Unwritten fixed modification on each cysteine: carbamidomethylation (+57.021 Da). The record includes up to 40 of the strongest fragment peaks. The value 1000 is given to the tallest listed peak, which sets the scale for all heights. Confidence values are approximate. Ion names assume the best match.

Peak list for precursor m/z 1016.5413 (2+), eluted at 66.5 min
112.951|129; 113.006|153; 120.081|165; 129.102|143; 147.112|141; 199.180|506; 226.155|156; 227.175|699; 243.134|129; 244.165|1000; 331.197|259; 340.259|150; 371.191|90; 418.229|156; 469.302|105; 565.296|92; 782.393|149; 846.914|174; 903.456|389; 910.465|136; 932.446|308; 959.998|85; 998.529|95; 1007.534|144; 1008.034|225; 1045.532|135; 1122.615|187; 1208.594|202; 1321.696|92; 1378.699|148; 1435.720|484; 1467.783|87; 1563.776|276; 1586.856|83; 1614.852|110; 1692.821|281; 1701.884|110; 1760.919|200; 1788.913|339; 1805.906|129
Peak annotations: no ion series assigned
Proposed peptides: unidentified
Neutral mass: 2031.068 Da

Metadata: Sample details: organism: Brassica napus; material: rapeseed protein isolate; extract: alkaline extraction, acid precipitation, soluble at pH 7.2, ultrafiltration 3 kDa. The enzyme used for digestion was trypsin. Recorded with HCD fragmentation (instrument: Orbitrap Exploris 480).